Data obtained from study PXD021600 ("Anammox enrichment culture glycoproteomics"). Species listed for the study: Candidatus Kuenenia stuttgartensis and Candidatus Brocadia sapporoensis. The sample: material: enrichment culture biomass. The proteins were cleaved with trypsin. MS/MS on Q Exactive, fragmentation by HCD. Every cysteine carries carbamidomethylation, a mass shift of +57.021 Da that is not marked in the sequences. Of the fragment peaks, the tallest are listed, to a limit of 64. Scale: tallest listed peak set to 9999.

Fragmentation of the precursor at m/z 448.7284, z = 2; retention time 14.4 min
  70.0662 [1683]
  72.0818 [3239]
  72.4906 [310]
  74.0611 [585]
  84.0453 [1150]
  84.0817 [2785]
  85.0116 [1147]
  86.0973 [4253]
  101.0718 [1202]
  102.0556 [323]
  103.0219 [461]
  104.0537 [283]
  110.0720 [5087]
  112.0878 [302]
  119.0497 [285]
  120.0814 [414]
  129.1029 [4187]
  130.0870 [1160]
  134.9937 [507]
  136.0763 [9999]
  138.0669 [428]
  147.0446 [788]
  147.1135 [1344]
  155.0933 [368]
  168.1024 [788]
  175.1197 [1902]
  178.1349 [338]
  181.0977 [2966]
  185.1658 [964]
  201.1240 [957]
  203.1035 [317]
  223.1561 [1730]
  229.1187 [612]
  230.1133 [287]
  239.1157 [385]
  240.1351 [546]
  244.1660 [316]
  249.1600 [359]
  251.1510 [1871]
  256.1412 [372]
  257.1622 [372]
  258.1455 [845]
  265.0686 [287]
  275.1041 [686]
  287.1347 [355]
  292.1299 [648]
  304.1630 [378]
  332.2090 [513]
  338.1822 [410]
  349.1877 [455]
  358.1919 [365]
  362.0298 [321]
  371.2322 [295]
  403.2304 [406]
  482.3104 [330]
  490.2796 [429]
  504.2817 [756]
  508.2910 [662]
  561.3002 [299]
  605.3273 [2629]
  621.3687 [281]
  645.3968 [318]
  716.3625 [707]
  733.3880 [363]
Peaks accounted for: y1 +R 175.1197, y2 +E 304.1630, y3 +V 403.2304, y4 +T 504.2817, y5 +T 605.3273, y6 +Q 733.3880, b2 +YQ 292.1299, y2-NH3 287.1347, y6-NH3 716.3625, y6-H2O++ 358.1919, b2-NH3 275.1041, V immonium 72.0818, T immonium 74.0611, E-H2O immonium 84.0453, Q immonium 101.0718, E immonium 102.0556, R-NH3 immonium 112.0878, Y immonium 136.0763
Proposed peptide: YQTTVER
Estimated probability: 0.99
PTMs: none
Calculated mass: 895.4399 Da
Error: +2.6 ppm
Intensity explained: 37%
Bond coverage: 6 of 6
Precursor neutral mass: 895.442 Da